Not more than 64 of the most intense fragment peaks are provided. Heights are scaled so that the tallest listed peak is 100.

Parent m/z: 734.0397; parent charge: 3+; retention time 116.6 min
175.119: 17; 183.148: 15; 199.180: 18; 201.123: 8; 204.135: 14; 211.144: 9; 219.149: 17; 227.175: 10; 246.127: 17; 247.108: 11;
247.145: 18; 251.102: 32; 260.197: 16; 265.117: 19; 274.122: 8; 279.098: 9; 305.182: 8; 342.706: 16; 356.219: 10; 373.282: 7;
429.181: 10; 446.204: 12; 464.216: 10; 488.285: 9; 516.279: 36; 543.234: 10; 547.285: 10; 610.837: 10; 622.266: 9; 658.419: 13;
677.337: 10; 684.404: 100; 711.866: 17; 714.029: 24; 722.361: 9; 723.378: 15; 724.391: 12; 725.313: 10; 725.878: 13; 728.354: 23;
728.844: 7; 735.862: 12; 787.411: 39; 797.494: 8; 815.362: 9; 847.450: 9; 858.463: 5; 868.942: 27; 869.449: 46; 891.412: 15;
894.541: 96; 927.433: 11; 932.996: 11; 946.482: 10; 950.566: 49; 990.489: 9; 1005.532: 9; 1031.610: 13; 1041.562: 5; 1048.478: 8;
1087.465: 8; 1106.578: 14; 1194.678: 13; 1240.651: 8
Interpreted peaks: 175.119 = y(1) +R, 488.285 = y(4) +ALE, 684.404 = y(6) +PV, 342.706 = y(6)^2, 797.494 = y(7) +L, 894.541 = y(8) +P, 1031.610 = y(9) +H, 1194.678 = y(10) +Y, 723.378 = y(12)^2 +HN, 787.411 = y(14)^2 +GA, 868.942 = y(15)^2 +Y, 932.996 = y(16)^2 +K, 464.216 = b(3) +[+43.0058]-EYK, 1005.532 = y(17)-H2O^2, 446.204 = b(3)-H2O, 728.354 = p-NH3^3, 869.449 = y(15)^2 13C
First choice: [+43.0058]-EYKYGAHNYHPLPVALER [very strong, 99%]
Mods: carbamylation on the N-terminus
Elemental formula: C101H146N28O28
Theoretical neutral mass: 2199.0861 Da
Share of listed intensity explained: 43%
Protein match: Ornithine aminotransferase, mitochondrial (OAT, P04181)
Location: 47-64
Organism: Homo sapiens
Measured neutral mass: 2199.097 Da
Stretches of unproven order: E1-Y2, G5-A6, H7-N8, P13-V14, A15-E17

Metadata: Sample origin: Homo sapiens. Experimental condition: strain: LoVo. For digestion, trypsin was used. Fragmentation method: HCD.